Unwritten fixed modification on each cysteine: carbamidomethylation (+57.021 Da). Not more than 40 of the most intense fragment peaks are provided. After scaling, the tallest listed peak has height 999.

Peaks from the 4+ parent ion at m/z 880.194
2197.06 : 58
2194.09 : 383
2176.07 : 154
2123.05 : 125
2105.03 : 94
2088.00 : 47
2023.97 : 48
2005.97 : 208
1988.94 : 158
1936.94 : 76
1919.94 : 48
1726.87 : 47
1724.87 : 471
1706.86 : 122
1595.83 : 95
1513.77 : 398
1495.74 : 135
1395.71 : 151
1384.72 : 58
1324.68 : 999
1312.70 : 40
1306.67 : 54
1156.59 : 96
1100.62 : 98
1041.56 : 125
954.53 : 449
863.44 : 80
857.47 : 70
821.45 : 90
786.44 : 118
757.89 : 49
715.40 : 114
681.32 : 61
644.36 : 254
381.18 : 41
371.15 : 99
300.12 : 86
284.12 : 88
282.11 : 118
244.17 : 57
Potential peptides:
  EPRPKPQPVAPDSNPNPDSVAPADSPAAAPTTTPK	fairly high, 90%
Modifications: none
Chemical formula: C152H241N43O53
Share of listed intensity explained: 84%
Bonds covered: 16 of 34
Protein: 3'-5' exonuclease domain-containing protein (SMACR_02615, A0A8S9A3N0)
Location: 543-577
Neutral mass: 3516.747 Da
Order not fixed by the main ion series: E1-A10, P11-D12, S13-N14, P15-N16, P17-D18, P22-A23, P30-T33, P34-K35
Peak assignments: [(244.17, "y2"), (282.11, "int(PDS-H2O)"), (284.12, "int(APD)"), (300.12, "int(PDS)"), (371.15, "int(APDS)"), (644.36, "y6"), (715.40, "y7"), (786.44, "y8"), (857.47, "y9"), (954.53, "y10"), (1041.56, "y11"), (1100.62, "b10"), (1156.59, "y12"), (1306.67, "y14-H2O"), (1312.70, "b12"), (1324.68, "y14"), (1395.71, "y15"), (1513.77, "b14"), (1706.86, "b16-H2O"), (1724.87, "b16"), (1936.94, "b18"), (2005.97, "b19-H2O"), (2023.97, "b19"), (2105.03, "b20-H2O"), (2123.05, "b20"), (2176.07, "b21-H2O"), (2194.09, "b21")]

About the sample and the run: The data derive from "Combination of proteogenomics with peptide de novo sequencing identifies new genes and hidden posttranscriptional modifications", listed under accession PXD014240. Biological source: Sordaria macrospora. Digestion: trypsin.